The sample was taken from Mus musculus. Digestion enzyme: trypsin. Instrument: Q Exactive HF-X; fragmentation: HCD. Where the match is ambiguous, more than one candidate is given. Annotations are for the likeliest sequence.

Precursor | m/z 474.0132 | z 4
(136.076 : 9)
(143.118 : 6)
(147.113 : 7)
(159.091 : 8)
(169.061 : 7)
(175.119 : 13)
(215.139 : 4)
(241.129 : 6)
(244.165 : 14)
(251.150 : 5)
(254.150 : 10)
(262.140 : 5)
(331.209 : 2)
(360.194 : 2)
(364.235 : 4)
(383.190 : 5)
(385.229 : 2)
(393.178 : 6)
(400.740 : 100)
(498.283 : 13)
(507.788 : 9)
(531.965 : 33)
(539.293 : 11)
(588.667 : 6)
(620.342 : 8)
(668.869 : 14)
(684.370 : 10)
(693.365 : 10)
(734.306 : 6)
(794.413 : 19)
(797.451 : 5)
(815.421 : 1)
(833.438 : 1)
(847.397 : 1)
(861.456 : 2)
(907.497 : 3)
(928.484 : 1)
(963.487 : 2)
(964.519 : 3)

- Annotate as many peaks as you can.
  175.119 y1 +R, 331.209 y3 +VG, 400.740 y7++, 507.788 y9++ +VD, 620.342 y11++ +PQ, 668.869 y12++ +P, 498.283 y13+++ +R, 797.451 y14++ +T, 531.965 y14+++, 588.667 y16+++ +GI, 169.061 b2-H2O, 383.190 b4-H2O, 539.293 b5-H2O, 861.456 b8-H2O, 215.139 internal IT

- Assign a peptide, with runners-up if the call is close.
  1. EGITRPPQVDVRDVVGR (0.99)

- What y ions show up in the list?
  y1, y3, y7, y9, y11, y12, y13, y14 and y16.

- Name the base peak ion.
  m/z 400.740 = y7++; the last 7 residues (VRDVVGR), charge 2+.

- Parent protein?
  SR-related and CTD-associated factor 8 (Scaf8, Q6DID3), residues 1023 to 1039.